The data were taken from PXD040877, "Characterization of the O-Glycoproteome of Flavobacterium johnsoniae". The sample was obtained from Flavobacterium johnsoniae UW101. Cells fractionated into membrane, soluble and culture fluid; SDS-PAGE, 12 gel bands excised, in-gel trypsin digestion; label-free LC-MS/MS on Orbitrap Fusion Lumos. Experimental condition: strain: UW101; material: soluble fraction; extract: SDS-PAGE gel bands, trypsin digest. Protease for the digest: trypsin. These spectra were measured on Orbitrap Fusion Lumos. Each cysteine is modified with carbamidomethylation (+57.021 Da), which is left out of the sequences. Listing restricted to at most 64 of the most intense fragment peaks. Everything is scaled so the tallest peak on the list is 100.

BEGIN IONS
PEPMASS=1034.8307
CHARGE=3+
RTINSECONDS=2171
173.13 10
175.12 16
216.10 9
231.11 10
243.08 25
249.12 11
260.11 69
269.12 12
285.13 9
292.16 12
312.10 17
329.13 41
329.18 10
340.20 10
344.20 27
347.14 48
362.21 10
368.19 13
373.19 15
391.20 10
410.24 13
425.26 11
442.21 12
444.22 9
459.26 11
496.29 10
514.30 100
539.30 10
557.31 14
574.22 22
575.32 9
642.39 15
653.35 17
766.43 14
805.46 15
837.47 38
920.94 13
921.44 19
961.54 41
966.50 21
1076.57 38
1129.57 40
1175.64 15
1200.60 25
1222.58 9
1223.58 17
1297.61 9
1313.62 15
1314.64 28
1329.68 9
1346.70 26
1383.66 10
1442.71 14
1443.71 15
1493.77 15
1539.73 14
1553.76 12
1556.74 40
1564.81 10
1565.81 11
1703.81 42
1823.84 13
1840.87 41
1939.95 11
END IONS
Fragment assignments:
y1+ 175.12
internal-QS 216.10
b2-NH3+ 243.08
b2+ 260.11
internal-HF 285.13
b3-H2O+ 329.13
internal-QSI 329.18
b3+ 347.14
internal-NYL 391.20
y3+ 425.26
b4-H2O+ 442.21
y4+ 539.30
y5+ 653.35
y6+ 766.43
y7+ 837.47
y15++ 920.94
y15++ isotope 921.44
y8+ 966.50
y9+ 1129.57
y10+ 1200.60
y20++ 1222.58
y11-NH3+ 1297.61
y22-NH3++ 1313.62
y11+ 1314.64
y12+ 1442.71
y12+ isotope 1443.71
y13-NH3+ 1539.73
y13+ 1556.74
y14+ 1703.81
y15-NH3+ 1823.84
y15+ 1840.87
y16+ 1939.95
Top candidate: MQSIQANNYLVHFNQNAYEALNNHLR - 99%
PTMs: none | Chemical formula: C135H204N42O41S | Calculated mass: 3101.4890 Da | Error: -6.0 ppm | Bond coverage: 18 of 25 | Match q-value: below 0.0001 | Precursor neutral mass: 3101.470 Da | Order taken from the database: M1-Q2, I4-A6, N7-L10, H24-L25